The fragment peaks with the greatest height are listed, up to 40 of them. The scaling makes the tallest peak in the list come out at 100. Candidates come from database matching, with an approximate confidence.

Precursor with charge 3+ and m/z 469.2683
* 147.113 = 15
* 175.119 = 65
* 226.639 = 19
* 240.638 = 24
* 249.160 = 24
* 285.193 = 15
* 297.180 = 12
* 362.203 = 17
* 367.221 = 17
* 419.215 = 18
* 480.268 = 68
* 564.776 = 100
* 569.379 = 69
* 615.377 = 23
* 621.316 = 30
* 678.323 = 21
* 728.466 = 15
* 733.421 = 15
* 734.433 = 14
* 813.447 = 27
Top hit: RVSHIEDPALIR
Chance of being right: 0.90
Competing matches: -
Modified residues: none | Formula: C61H104N20O18 | Calculated mass: 1404.7837 Da | Precursor mass error: -0.5 ppm | Intensity explained: 49% | Backbone bonds with an ion: 4 of 11 | Source protein: NADH dehydrogenase [ubiquinone] 1 beta subcomplex subunit 4 (Ndufb4, Q9CQC7) | Neutral mass: 1404.783 Da
Interpreted peaks:
ion	m/z
y1	175.12
b4++	240.64
y5++	285.19
b5++	297.18
b7++	419.22
b4	480.27
y5	569.38
y7	813.45

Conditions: Taxonomy: Mus musculus. Protein cleavage by trypsin. MS2 spectra: HCD, acquired on Orbitrap Exploris 480.